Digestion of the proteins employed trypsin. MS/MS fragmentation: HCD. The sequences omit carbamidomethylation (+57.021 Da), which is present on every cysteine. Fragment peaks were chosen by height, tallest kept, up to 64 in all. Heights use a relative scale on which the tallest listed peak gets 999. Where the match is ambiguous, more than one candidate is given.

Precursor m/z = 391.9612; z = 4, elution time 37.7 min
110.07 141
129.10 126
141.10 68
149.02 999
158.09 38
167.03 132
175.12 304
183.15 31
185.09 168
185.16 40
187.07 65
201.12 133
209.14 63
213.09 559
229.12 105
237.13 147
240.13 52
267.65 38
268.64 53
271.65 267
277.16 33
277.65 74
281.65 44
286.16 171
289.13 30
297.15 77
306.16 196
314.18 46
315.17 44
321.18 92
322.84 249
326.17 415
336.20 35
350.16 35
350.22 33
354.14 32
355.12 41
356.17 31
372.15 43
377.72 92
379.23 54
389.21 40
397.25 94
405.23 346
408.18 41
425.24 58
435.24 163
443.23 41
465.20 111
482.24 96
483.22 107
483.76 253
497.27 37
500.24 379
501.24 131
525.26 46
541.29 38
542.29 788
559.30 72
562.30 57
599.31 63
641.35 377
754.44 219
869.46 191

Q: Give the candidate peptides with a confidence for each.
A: KQGEGVPDLVHVMR (firm, 99%)

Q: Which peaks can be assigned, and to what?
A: Imm-H = 110.07, y(1)-NH3 = 158.09, y(1) = 175.12, internal PD-CO = 185.09, internal GE = 187.07, internal DL-CO = 201.12, internal VH-CO = 209.14, internal PD = 213.09, internal DL = 229.12, internal VH = 237.13, b(2)-NH3 = 240.13, y(4)^2+ = 271.65, y(2)-NH3 = 289.13, b(3)-NH3 = 297.15, y(2) = 306.16, b(3) = 314.18, y(5)^2+ = 321.18, y(8)^3+ = 322.84, internal PDL = 326.17, internal VHV = 336.20, internal LVH = 350.22, internal QGEG = 372.15, y(6)^2+ = 377.72, y(3) = 405.23, y(7)^2+ = 435.24, b(4) = 443.23, b(5)-H2O = 482.24, b(5)-NH3 = 483.22, y(8)^2+ = 483.76, b(5) = 500.24, y(4)-NH3 = 525.26, y(4) = 542.29, internal PDLVH = 562.30, b(6) = 599.31, y(5) = 641.35, y(6) = 754.44, y(7) = 869.46

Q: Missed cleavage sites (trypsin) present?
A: Yes, 1: after K1.

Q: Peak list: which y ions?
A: y1, y2, y3, y4, y5, y6, y7 and y8.